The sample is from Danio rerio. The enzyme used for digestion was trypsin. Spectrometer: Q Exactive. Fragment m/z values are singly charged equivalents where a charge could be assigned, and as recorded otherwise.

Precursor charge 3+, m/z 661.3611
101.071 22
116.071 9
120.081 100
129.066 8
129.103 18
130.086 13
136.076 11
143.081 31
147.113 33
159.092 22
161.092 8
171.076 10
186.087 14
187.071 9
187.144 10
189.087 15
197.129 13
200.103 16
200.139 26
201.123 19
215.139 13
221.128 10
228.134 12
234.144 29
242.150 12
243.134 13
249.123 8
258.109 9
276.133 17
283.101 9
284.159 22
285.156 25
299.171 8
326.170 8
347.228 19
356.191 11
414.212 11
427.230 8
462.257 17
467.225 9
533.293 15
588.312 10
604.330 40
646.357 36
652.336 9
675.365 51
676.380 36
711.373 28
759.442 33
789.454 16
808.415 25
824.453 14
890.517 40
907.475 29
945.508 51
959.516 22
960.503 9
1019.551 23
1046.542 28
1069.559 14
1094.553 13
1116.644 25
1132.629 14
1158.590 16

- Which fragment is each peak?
  101.07 -> immonium Q, 129.10 -> y1-H2O, 130.09 -> y1-NH3, 143.08 -> b2, 147.11 -> y1, 228.13 -> internal AVG, 234.14 -> y2, 242.15 -> b3, 258.11 -> internal AAD, 285.16 -> internal VGQ, 299.17 -> b4, 347.23 -> y3, 356.19 -> internal AVGQ, 427.23 -> b5, 462.26 -> y4, 533.29 -> y5, 604.33 -> y6, 675.37 -> y7, 711.37 -> b8, 824.45 -> b9, 959.52 -> y10, 1069.56 -> y11-H2O

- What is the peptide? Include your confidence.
  * AAVGQVNAIAQGNLAAADLSK 99%

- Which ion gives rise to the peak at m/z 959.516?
  Ion: y10. m/z: 959.516. Corresponds to the last 10 residues (GNLAAADLSK), charge 1+.

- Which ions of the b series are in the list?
  b2, b3, b4, b5, b8 and b9.

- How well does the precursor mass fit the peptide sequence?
  Against the calculated m/z of 661.3604, the error is +1.1 ppm.